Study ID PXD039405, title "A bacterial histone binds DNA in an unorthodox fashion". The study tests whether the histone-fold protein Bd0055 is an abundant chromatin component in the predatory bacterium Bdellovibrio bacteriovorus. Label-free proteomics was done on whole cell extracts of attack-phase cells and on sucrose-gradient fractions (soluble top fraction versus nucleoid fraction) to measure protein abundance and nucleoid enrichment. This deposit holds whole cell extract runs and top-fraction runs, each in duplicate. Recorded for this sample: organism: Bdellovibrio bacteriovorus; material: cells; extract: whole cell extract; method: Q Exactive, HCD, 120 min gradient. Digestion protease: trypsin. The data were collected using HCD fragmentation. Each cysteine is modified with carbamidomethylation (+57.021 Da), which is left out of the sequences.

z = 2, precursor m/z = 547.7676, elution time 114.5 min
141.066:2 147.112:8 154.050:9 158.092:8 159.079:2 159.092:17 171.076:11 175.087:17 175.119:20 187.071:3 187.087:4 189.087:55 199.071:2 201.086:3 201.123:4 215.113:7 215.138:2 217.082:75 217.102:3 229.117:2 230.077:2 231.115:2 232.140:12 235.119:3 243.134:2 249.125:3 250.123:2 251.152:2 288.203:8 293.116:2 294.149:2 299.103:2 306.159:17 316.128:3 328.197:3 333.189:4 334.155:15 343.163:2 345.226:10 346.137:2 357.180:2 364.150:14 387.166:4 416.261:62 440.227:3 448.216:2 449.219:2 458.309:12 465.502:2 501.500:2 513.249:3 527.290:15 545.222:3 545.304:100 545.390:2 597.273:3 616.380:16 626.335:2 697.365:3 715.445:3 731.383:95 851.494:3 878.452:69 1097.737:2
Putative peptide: SEFWEALGR
Assignment confidence: confident, 99%
Modifications: none; Formula: C50H71N13O15; Theoretical neutral mass: 1093.5193 Da; Cleavages seen: 7 of 8; Precursor neutral mass: 1093.521 Da; Residues whose order the peaks leave open: S1-E2
Assignments: y1 +R (175.119); y2 +G (232.140); y3 +L (345.226); y4 +A (416.261); y5 +E (545.304); y6 +W (731.383); y7 +F (878.452); b2 +SE (217.082); b3 +F (364.150); y1-NH3 (158.092); y2-NH3 (215.113); y3-NH3 (328.197); y5-H2O (527.290); b2-H2O (199.071); b3-H2O (346.137); a2 (189.087); internal EA (201.086); internal FW-CO (306.159); internal WE (316.128); internal FW (334.155); internal WEA (387.166); immonium W (159.092)
Likely interfering peptide: FDLHIANPDGTGLLR/3 at m/z 546.96, with y2 (288.203); y4 (458.309); b4 (513.249); y6 (616.380); b6 (697.365)